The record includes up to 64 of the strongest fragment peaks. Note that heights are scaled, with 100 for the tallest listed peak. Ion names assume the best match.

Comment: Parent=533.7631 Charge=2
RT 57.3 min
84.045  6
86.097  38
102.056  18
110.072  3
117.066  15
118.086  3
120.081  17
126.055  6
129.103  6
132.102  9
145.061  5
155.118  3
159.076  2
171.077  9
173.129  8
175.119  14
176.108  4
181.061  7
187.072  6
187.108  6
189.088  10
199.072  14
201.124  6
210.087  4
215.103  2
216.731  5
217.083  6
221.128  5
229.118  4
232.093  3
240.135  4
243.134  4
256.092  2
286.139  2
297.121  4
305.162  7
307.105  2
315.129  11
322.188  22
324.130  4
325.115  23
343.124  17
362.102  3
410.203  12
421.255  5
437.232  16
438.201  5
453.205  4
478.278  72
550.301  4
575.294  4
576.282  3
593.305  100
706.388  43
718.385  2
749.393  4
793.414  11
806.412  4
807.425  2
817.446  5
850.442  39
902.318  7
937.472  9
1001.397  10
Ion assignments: 593.305 [y5] | 478.278 [y4] | 706.388 [y6] | 850.442 [y8] | 86.097 [L/I immonium] | 322.188 [y2] | 102.056 [a1] | 343.124 [b4-H2O] | 120.081 [F immonium] | 117.066 [SG-CO internal] | 175.119 [y1] | 199.072 [b2-H2O] | 793.414 [y7] | 189.088 [a2] | 937.472 [y9] | 173.129 [SL-CO internal] | 305.162 [y2-NH3] | 201.124 [SL internal] | 217.083 [b2] | 84.045 [E-H2O immonium] | 145.061 [SG internal] | 421.255 [y3] | 575.294 [y5-H2O] | 229.118 [LD internal] | 576.282 [y5-NH3] | 232.093 [SGS internal] | 256.092 [b3-H2O] | 286.139 [LDG internal]
Proposed peptide: ESGSLDGVFR
Estimated probability: 99%
Modifications: none
Chemical formula: C45H71N13O17
Precursor mass error: +2.4 ppm
Explained intensity: 70%
Bonds covered: 9 of 9
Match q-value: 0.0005
Source protein: Protein mono-ADP-ribosyltransferase TIPARP (TIPARP, Q7Z3E1)
Location: 65-74
Taxon: Homo sapiens
Observed mass: 1065.512 Da
Order not fixed by the main ion series: none

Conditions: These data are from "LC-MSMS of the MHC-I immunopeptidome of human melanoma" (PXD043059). Species sampled: Homo sapiens. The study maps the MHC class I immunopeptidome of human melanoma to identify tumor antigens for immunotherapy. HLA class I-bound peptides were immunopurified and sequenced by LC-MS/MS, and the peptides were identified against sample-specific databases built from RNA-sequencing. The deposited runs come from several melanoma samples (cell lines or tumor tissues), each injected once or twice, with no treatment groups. Experimental condition: extract: MHC class I immunoprecipitated peptides. These peptides were analyzed without prior protease digestion. Measured on orbitrap.